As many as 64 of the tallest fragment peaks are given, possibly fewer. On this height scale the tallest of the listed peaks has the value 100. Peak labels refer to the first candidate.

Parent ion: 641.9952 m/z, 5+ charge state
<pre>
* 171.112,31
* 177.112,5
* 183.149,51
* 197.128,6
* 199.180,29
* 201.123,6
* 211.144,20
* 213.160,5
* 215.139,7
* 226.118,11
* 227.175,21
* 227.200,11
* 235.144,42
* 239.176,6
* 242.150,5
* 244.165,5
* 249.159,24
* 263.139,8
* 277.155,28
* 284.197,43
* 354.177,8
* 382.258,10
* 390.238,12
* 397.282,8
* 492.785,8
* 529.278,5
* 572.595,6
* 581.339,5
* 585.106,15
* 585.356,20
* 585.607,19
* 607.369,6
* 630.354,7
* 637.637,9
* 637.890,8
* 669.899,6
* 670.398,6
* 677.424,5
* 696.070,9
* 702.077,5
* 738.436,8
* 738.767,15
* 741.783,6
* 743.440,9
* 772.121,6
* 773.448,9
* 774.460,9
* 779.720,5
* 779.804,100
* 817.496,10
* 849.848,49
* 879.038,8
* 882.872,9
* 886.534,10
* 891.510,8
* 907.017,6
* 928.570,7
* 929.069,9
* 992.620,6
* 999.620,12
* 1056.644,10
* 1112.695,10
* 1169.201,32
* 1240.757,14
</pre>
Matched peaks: {"y6": 773.45, "y7 +L": 886.53, "y8 +I": 999.62, "y9 +I": 1112.70, "y10 +Q": 1240.76, "y11 2+ +I": 677.42, "y14 2+ +FQK": 879.04, "y15 2+ +V": 928.57, "y16 2+ +K": 992.62, "y17 2+ +Q": 1056.64, "y19 2+ +PQ": 1169.20, "y19 3+": 779.80, "y20 3+ +I": 817.50, "y21 3+ +P": 849.85, "y22 3+ +V": 882.87, "y24 5+ +IY": 585.36, "b2 +AV": 171.11, "b3 +I": 284.20, "b4 +I": 397.28, "int. PI-CO": 183.15, "int. VP": 197.13, "int. II-CO": 199.18, "int. PI": 211.14, "int. VI": 213.16, "int. PQ": 226.12, "int. II": 227.18, "int. YV-CO": 235.14, "int. IQ": 242.15, "int. IY-CO": 249.16, "int. YV": 263.14, "int. IY": 277.16, "int. PQQ": 354.18, "int. IIY": 390.24, "int. PQQKV": 581.34, "y15 2+ isotope": 929.07}
ID: AVIIYVPIPQQKVFQKIQIILVRELEK
Probability: 99%
Next best: n/a
Modifications: none | Molecular formula: C153H257N37O37 | Calculated monoisotopic mass: 3204.9366 Da | Precursor error: +0.9 ppm | Share of listed intensity explained: 75% | Neutral mass: 3204.940 Da

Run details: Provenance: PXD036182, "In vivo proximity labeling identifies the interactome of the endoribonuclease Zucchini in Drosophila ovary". The sample was sourced from Drosophila melanogaster. The sample: material: ovary; genotype: transgenic Zucchini-TurboID; treatment: bait: Zucchini-TurboID; extract: streptavidin-enriched biotinylated peptides. The proteins underwent trypsin digestion. Instrument and fragmentation method: Orbitrap Eclipse, HCD.